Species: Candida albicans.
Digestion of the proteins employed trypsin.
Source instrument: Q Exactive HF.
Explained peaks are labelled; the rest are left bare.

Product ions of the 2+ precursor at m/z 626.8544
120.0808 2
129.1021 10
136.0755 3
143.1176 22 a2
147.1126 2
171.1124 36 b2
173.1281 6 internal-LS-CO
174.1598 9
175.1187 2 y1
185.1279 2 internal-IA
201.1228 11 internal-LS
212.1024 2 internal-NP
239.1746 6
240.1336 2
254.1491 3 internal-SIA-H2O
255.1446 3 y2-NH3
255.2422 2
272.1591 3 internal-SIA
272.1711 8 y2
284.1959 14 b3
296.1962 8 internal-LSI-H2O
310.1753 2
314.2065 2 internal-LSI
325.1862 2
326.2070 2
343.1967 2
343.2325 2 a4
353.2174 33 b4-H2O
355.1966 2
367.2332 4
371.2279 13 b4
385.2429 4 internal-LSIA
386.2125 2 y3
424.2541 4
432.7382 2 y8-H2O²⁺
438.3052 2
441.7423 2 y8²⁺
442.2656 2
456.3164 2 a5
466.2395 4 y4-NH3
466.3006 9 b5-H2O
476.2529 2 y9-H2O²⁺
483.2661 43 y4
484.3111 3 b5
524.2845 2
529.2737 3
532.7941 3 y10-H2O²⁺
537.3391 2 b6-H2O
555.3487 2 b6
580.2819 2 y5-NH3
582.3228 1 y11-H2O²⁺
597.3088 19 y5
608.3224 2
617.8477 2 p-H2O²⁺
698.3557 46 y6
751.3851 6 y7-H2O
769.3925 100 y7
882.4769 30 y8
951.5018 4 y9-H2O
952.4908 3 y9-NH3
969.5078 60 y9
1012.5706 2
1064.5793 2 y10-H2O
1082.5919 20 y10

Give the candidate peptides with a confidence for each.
{"AVLSIATNPNPR": "99%"}

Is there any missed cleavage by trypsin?
No.